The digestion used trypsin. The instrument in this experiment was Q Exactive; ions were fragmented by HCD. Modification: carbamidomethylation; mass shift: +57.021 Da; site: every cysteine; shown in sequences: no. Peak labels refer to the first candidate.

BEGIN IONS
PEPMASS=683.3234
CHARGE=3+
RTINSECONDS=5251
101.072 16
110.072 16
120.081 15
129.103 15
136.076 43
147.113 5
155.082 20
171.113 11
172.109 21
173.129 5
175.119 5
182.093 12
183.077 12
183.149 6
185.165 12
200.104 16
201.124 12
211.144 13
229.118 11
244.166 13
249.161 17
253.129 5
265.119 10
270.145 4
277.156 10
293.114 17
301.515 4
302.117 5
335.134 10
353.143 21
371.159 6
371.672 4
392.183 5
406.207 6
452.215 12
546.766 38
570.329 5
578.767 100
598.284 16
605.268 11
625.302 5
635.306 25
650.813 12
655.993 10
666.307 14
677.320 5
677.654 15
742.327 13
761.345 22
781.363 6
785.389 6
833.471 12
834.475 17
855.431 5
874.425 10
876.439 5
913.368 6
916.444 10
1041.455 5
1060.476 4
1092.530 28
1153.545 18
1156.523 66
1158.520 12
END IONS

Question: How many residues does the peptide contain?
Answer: 18 residues long.

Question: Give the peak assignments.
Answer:
147.113: y1
244.166: y2
605.268: y5
742.327: y6
371.672: y6^2
855.431: y7
1156.523: y10
578.767: y10^2
635.306: y11^2
781.363: y13^2
200.104: b2
129.103: y1-H2O
1041.455: y9-H2O
1092.530: y10-CH4SO
546.766: y10-CH4SO^2
182.093: b2-H2O
183.077: b2-NH3
371.159: b4-NH3
598.284: b6-H2O
761.345: b7-H2O
874.425: b8-H2O
101.072: a1
172.109: a2
677.320: parent-H2O^3
677.654: parent-NH3^3
155.082: int. PG
173.129: int. TV-CO
183.149: int. LP-CO
201.124: int. TV
211.144: int. LP
229.118: int. VE
249.161: int. YL-CO
265.119: int. EY-CO
277.156: int. YL
293.114: int. EY
302.117: int. PGM[+15.9949]
392.183: int. VEY
110.072: immonium H
136.076: immonium Y

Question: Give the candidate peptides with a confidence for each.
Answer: QASTVEYLPGM[+15.9949]LHSNCPK
Confidence in the match: 0.99

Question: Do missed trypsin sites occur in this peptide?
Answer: No, none.

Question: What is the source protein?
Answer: Nonsense-mediated mRNA decay factor SMG8 (SMG8, Q8ND04, Homo sapiens), residues 740 to 757 (not unique: other genes encoding it, 13).

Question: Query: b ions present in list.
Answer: b2.